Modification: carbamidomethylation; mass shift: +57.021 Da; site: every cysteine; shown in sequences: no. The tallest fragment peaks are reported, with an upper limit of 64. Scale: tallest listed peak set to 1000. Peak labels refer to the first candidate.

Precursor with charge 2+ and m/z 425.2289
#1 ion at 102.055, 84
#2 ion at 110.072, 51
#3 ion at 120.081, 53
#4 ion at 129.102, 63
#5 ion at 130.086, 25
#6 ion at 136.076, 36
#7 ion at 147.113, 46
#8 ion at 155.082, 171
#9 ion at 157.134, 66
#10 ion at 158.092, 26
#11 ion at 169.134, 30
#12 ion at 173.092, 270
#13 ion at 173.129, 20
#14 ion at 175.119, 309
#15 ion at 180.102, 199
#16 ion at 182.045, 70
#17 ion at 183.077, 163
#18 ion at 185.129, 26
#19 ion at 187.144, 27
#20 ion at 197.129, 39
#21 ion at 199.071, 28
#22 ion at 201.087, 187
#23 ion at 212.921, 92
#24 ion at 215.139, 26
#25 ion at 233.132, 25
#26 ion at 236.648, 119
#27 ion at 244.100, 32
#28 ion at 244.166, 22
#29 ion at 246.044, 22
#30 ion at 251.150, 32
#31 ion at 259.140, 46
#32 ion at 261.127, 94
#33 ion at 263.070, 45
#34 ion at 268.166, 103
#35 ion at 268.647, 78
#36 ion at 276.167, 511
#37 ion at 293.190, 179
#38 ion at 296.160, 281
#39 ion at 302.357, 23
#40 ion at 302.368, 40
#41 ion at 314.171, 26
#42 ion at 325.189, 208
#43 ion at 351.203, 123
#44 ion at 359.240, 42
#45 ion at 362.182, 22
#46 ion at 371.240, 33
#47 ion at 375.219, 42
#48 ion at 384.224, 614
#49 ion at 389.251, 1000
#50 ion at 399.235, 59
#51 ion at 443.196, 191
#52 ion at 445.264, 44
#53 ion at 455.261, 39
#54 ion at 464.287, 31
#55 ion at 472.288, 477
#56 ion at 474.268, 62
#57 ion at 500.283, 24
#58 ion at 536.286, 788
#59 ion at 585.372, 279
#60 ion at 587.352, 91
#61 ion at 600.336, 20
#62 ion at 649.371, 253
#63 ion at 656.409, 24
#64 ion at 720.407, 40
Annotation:
| m/z | ion |
|---|---|
| 175.119 | y1 |
| 276.167 | y2 |
| 389.251 | y3 |
| 536.286 | y4 |
| 268.647 | y4++ |
| 649.371 | y5 |
| 325.189 | y5++ |
| 720.407 | y6 |
| 201.087 | b2 |
| 314.171 | b3 |
| 158.092 | y1-NH3 |
| 259.140 | y2-NH3 |
| 371.240 | y3-H2O |
| 472.288 | y4-CH4SO |
| 236.648 | y4-CH4SO++ |
| 585.372 | y5-CH4SO |
| 293.190 | y5-CH4SO++ |
| 656.409 | y6-CH4SO |
| 183.077 | b2-H2O |
| 296.160 | b3-H2O |
| 443.196 | b4-H2O |
| 102.055 | a1 |
| 173.092 | a2 |
| 157.134 | internal-AL-CO |
| 185.129 | internal-AL |
| 187.144 | internal-LT-CO |
| 197.129 | internal-LT-H2O |
| 215.139 | internal-LT |
| 233.132 | internal-LM[Oxidation]-CO |
| 261.127 | internal-LM[Oxidation] |
Candidate peptides: {"EALM[Oxidation]LTR": "confident, 99%"}
Theoretical neutral mass: 848.4426 Da | Precursor error: +0.8 ppm | Share of listed intensity explained: 71% | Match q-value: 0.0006 | Observed mass: 848.443 Da | Order not shown by the fragments: none

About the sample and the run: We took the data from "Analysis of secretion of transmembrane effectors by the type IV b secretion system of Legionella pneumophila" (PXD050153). The sample was taken from Legionella pneumophila. Enzyme: trypsin. Instrument = Q Exactive; fragmentation = HCD.